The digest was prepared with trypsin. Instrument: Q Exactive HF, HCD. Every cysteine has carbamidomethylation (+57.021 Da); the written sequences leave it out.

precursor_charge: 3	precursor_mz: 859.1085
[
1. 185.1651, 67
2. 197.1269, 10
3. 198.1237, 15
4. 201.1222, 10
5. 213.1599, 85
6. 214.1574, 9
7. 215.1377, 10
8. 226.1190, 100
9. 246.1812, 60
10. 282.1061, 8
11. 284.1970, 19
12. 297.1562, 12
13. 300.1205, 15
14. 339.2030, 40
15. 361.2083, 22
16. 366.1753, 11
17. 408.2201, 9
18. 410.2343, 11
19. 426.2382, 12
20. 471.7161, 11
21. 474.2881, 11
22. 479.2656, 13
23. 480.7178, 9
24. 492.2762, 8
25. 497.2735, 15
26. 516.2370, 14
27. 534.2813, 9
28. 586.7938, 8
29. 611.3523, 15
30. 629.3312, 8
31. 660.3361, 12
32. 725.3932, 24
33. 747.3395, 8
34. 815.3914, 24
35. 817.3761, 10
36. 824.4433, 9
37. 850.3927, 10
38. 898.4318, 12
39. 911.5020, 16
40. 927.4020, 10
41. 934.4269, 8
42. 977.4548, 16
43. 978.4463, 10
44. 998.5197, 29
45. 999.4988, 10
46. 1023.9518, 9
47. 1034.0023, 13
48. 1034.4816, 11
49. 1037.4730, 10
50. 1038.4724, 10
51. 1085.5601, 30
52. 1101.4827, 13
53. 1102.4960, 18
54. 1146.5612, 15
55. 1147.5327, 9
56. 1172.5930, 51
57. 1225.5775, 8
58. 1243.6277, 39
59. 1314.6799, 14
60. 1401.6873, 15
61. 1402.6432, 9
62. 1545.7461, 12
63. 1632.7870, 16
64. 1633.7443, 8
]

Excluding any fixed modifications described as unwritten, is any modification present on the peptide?
No, there is none to report.

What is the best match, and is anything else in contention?
IVAPQLSAYSGSSAASSSSVNHIDVK (99%)

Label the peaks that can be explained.
- a2, 185.17
- int. PQ-CO, 198.12
- int. LS, 201.12
- b2, 213.16
- int. PQ, 226.12
- y2, 246.18
- b3, 284.20
- int. APQ, 297.16
- int. PQL, 339.20
- y3, 361.21
- int. HID, 366.18
- int. PQLS, 426.24
- y4, 474.29
- b5-NH3, 492.28
- int. PQLSA, 497.27
- y10-H2O^2, 534.28
- y11^2, 586.79
- y5, 611.35
- int. PQLSAY, 660.34
- y6, 725.39
- y18^2, 898.43
- y8, 911.50
- y20^2, 977.45
- y9, 998.52
- y21^2, 1034.00
- y10, 1085.56
- y23^2, 1146.56
- y11, 1172.59
- y12, 1243.63
- y13, 1314.68
- y14, 1401.69
- y16, 1545.75
- y17, 1632.79

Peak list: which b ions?
b2 and b3.

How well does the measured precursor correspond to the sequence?
The m/z calculates to 859.1048, so the error is +4.3 ppm.